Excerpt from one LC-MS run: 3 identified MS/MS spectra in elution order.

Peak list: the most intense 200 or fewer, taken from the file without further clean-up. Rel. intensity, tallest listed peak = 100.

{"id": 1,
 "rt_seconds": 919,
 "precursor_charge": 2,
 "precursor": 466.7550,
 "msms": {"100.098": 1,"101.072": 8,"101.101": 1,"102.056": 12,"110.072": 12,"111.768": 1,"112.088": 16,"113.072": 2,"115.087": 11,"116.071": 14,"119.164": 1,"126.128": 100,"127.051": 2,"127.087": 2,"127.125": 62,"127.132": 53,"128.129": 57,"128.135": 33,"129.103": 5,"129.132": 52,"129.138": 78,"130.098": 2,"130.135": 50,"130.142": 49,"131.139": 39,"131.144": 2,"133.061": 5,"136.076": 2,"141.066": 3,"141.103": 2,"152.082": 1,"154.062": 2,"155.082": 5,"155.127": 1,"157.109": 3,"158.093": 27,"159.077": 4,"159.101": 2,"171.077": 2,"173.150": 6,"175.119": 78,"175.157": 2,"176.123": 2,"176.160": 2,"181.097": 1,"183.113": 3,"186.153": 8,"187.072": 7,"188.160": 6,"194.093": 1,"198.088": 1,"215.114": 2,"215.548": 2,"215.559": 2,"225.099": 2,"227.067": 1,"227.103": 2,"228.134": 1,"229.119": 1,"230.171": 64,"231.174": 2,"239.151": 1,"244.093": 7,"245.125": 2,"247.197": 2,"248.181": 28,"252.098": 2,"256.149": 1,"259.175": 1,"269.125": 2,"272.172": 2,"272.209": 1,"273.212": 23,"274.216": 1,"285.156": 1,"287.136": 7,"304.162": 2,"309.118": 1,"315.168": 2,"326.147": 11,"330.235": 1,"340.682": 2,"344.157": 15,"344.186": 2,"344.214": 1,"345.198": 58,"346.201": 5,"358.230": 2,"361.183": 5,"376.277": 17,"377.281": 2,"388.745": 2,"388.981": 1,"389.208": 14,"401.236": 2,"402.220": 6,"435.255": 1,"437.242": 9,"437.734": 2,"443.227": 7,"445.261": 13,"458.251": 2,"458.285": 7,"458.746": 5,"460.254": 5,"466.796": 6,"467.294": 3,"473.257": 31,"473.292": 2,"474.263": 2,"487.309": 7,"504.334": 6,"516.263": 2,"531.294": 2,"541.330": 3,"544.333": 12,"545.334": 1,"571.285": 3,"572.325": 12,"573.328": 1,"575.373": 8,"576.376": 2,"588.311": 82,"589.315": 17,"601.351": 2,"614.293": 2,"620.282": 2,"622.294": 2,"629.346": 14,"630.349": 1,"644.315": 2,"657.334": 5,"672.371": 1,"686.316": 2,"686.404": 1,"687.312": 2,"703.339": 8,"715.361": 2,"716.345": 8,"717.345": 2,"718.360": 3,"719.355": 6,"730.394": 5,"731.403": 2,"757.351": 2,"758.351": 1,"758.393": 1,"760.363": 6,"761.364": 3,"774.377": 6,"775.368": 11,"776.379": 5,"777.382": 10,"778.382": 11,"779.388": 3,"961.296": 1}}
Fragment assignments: 175.12 y1; 304.16 y2; 361.18 y3; 460.25 y4; 531.29 y5; 588.31 y6; 345.20 b1; 402.22 b2; 473.26 b3; 572.33 b4; 629.35 b5; 758.39 b6; 157.11 y1-H2O; 158.09 y1-NH3; 287.14 y2-NH3; 344.16 y3-NH3; 443.23 y4-NH3; 571.29 y6-NH3; 445.26 a3; 544.33 a4; 601.35 a5; 730.39 a6; 159.08 int(GE-CO); 187.07 int(GE); 228.13 int(GAV); 285.16 int(GAVG); 102.06 imm. E; 112.09 imm. R-NH3; 230.17 tag ion; 126.13 tag reporter; 127.13 tag reporter; 127.13 tag reporter; 128.13 tag reporter; 128.14 tag reporter; 129.13 tag reporter; 129.14 tag reporter; 130.14 tag reporter; 130.14 tag reporter; 131.14 tag reporter; 131.14 tag reporter; 176.12 y1 isotope; 231.17 tag ion isotope; 346.20 b1 isotope; 474.26 b3 isotope; 545.33 a4 isotope; 573.33 b4 isotope; 589.32 y6 isotope; 630.35 b5 isotope; 731.40 a6 isotope
Proposed peptide: [TMT6plex]-DGAVGER - almost certain
Formula: C35[13C]4H66N11[15N]O14 | Precursor mass error: +3.1 ppm

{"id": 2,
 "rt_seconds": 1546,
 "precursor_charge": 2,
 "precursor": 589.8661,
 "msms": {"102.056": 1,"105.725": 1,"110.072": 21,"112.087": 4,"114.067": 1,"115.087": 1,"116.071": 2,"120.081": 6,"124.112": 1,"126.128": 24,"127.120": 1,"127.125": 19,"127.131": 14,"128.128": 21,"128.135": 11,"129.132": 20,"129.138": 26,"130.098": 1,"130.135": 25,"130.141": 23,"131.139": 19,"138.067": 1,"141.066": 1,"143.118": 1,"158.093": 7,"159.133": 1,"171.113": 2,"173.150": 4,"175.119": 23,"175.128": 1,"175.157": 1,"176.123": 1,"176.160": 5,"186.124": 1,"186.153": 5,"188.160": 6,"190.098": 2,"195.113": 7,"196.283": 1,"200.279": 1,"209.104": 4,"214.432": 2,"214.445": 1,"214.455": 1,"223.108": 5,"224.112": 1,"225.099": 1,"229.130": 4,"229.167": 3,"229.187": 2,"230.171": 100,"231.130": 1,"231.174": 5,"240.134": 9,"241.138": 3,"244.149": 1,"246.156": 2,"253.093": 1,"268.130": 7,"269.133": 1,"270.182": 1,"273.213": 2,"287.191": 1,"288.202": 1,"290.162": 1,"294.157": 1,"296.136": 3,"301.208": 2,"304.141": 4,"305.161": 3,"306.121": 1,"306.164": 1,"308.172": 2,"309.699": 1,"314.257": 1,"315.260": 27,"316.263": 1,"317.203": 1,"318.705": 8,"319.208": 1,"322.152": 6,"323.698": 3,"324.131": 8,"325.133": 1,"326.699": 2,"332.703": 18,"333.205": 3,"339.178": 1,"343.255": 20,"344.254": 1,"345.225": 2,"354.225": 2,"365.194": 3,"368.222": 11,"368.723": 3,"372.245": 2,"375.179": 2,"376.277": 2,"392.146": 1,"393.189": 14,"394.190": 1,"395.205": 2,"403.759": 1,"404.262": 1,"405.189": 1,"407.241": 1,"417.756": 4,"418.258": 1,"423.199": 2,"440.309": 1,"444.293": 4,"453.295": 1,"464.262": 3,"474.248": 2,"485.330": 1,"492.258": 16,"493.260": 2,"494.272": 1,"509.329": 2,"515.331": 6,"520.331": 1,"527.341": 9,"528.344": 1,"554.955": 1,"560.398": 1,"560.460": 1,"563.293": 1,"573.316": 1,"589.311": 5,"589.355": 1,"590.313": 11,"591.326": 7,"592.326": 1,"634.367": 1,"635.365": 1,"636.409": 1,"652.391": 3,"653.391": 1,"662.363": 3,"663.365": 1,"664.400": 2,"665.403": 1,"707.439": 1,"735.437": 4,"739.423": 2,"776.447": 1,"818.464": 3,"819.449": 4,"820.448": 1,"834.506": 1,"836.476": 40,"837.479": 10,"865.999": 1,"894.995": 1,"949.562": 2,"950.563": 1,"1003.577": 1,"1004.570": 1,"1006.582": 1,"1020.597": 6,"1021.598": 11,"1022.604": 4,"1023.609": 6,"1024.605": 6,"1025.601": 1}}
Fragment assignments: 175.12 y1; 246.16 y2; 345.23 y3; 444.29 y4; 515.33 y5; 652.39 y6; 326.70 y6++; 739.42 y7; 836.48 y8; 343.26 b1; 440.31 b2; 527.34 b3; 664.40 b4; 332.70 b4++; 735.44 b5; 368.22 b5++; 834.51 b6; 417.76 b6++; 158.09 y1-NH3; 229.13 y2-NH3; 635.37 y6-NH3; 818.46 y8-H2O; 819.45 y8-NH3; 509.33 b3-H2O; 323.70 b4-H2O++; 315.26 a1; 636.41 a4; 707.44 a5; 143.12 int(AV-CO); 171.11 int(AV); 209.10 int(HA); 225.10 int(SH); 270.18 int(AVV); 296.14 int(SHA); 304.14 int(PSH-H2O); 308.17 int(HAV); 322.15 int(PSH); 393.19 int(PSHA); 395.21 int(SHAV); 407.24 int(HAVV); 492.26 int(PSHAV); 591.33 int(PSHAVV); 110.07 imm. H; 112.09 imm. R-NH3; 230.17 tag ion; 126.13 tag reporter; 127.12 tag reporter; 127.13 tag reporter; 127.13 tag reporter; 128.13 tag reporter; 128.14 tag reporter; 129.13 tag reporter; 129.14 tag reporter; 130.14 tag reporter; 130.14 tag reporter; 131.14 tag reporter; 176.12 y1 isotope; 231.17 tag ion isotope; 316.26 a1 isotope; 333.21 b4++ isotope; 344.25 b1 isotope; 368.72 b5++ isotope; 394.19 int(PSHA) isotope; 418.26 b6++ isotope; 493.26 int(PSHAV) isotope; 528.34 b3 isotope; 592.33 int(PSHAVV) isotope; 653.39 y6 isotope; 665.40 b4 isotope; 820.45 y8-NH3 isotope; 837.48 y8 isotope
Proposed peptide: [TMT6plex]-IPSHAVVAR - almost certain
Formula: C50[13C]4H92N15[15N]O13 | Precursor mass error: +3.6 ppm

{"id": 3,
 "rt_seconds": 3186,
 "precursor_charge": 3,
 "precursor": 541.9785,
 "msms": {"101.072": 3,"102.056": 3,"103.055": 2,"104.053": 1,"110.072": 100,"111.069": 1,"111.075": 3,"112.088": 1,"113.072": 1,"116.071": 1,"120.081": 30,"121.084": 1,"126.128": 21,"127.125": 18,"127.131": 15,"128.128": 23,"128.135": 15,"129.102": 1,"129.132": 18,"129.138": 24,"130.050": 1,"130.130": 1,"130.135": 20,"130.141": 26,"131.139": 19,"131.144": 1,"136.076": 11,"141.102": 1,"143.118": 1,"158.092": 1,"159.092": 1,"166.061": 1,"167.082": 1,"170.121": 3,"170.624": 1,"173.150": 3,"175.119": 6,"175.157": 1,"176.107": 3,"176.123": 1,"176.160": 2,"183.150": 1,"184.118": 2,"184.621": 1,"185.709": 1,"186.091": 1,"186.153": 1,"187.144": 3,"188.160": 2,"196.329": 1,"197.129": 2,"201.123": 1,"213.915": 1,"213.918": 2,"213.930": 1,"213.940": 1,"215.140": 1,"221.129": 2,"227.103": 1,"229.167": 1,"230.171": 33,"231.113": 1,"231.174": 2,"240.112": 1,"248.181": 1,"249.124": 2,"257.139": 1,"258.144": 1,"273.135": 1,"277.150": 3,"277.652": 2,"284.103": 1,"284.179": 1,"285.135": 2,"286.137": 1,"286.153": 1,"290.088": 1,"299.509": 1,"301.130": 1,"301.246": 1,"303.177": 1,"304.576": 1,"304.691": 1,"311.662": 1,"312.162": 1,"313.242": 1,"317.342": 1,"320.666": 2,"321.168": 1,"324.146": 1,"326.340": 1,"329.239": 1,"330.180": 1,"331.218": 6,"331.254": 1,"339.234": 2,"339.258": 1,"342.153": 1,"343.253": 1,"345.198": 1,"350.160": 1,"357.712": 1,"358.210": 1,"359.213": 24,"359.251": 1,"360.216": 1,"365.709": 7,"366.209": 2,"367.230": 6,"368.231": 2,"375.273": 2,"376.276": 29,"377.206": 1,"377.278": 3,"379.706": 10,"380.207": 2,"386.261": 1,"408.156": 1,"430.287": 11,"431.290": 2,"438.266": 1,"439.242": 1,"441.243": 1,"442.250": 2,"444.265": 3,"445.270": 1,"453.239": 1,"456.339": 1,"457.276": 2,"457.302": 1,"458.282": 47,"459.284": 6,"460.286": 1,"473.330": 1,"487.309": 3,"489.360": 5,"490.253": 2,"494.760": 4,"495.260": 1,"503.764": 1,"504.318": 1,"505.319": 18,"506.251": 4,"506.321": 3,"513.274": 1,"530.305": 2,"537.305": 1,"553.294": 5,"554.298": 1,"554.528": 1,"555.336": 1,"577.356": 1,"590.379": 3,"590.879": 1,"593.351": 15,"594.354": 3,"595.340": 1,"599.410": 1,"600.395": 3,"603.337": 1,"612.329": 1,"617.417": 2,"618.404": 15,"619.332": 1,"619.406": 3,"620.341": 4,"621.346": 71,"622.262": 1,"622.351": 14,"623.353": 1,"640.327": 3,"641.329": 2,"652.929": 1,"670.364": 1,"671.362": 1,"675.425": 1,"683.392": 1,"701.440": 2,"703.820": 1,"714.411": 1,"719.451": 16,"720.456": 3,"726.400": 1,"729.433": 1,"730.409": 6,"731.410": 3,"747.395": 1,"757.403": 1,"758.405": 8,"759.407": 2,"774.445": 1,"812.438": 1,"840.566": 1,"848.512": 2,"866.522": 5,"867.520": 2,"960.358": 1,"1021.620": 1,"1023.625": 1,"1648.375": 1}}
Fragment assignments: 376.28 y1; 505.32 y2; 618.40 y3; 719.45 y4; 866.52 y5; 359.21 b1; 458.28 b2; 621.35 b3; 758.41 b4; 379.71 b4++; 453.24 b5++; 503.76 b6++; 359.25 y1-NH3; 487.31 y2-H2O; 600.40 y3-H2O; 701.44 y4-H2O; 848.51 y5-H2O; 603.34 b3-H2O; 494.76 b6-H2O++; 331.22 a1; 430.29 a2; 593.35 a3; 730.41 a4; 187.14 int(TL-CO); 197.13 int(TL-H2O); 215.14 int(TL); 221.13 int(FT-CO); 231.11 int(FT-H2O); 249.12 int(FT); 257.14 int(HF-CO); 273.14 int(YH-CO); 285.14 int(HF); 301.13 int(YH); 102.06 imm. E; 110.07 imm. H; 120.08 imm. F; 136.08 imm. Y; 230.17 tag ion; 126.13 tag reporter; 127.13 tag reporter; 127.13 tag reporter; 128.13 tag reporter; 128.14 tag reporter; 129.13 tag reporter; 129.14 tag reporter; 130.13 tag reporter; 130.14 tag reporter; 130.14 tag reporter; 131.14 tag reporter; 131.14 tag reporter; 111.08 imm. H isotope; 121.08 imm. F isotope; 231.17 tag ion isotope; 286.14 int(HF) isotope; 360.22 b1 isotope; 377.28 y1 isotope; 380.21 b4++ isotope; 431.29 a2 isotope; 459.28 b2 isotope; 460.29 b2 2nd isotope; 495.26 b6-H2O++ isotope; 506.32 y2 isotope; 594.35 a3 isotope; 619.41 y3 isotope; 622.35 b3 isotope; 623.35 b3 2nd isotope; 720.46 y4 isotope; 731.41 a4 isotope; 759.41 b4 isotope; 867.52 y5 isotope
Proposed peptide: [TMT6plex]-EVYHFTLEK[TMT6plex] - almost certain
Formula: C71[13C]8H120N14[15N]2O20 | Precursor mass error: +3.9 ppm

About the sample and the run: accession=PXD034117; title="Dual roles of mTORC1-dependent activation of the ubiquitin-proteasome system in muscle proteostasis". Source species: Mus musculus. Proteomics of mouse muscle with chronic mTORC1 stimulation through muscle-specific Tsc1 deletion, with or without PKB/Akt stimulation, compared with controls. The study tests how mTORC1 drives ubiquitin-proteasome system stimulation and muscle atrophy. The sample: material: skeletal muscle. Proteolysis: trypsin. The spectra were recorded on Q Exactive HF.